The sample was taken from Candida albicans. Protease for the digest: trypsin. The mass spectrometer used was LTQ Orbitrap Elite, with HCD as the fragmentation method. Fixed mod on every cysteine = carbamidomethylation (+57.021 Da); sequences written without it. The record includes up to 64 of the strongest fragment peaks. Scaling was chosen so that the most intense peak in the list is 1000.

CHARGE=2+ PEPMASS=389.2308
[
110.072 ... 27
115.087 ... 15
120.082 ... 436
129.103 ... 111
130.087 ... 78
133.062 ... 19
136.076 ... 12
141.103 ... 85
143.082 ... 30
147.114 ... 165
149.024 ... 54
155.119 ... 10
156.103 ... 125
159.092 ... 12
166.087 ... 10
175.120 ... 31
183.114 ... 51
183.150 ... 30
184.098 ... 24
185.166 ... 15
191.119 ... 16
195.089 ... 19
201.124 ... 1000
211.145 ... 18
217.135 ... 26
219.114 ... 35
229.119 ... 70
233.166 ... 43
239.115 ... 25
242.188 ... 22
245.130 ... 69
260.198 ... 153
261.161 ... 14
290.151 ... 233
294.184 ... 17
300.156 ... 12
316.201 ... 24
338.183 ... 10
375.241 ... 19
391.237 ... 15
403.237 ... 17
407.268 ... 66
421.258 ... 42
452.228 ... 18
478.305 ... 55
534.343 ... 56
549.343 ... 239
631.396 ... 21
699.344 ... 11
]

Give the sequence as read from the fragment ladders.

A precursor at m/z 389.2308 with charge 2+ means a neutral mass of 776.447 Da.

With water plus a proton (19.018) as the starting point, the y ladder from the C-terminus reads:
y1 147.114: +128.096 = K
y2 260.198: +113.084 = L/I
y3 407.268: +147.070 = F
y4 478.305: +71.037 = A
y5 549.343: +71.038 = A
Final y -> MH+: 228.11 = a mass that would fit D + L/I, or E + V, or M + P

The b ladder begins at 1.007 (a proton) and is read from the N-terminus:
b2 229.119: +228.112 = a mass that would fit D + L/I, or E + V, or M + P
b3 300.156: +71.037 = A

So far the sequence reads [228.112]AAFLK, with masses in place of the unread parts. Read L as L or I.

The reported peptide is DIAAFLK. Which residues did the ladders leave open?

228.112 = DI (calculated 228.111)
Whole peptide: calculated 776.443 Da, measured 776.447.

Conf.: 99%
Ions assigned:
y1 147.114
y2 260.198
y3 407.268
y4 478.305
y5 549.343
b2 229.119
b3 300.156
y1-18 129.103
y1-17 130.087
y2-18 242.188
a2 201.124
internal AA-28 115.087
internal AA 143.082
internal AF-28 191.119
internal AF 219.114
internal FL-28 233.166
internal FL 261.161
internal AAF 290.151
internal IAAF 403.237
F immonium 120.082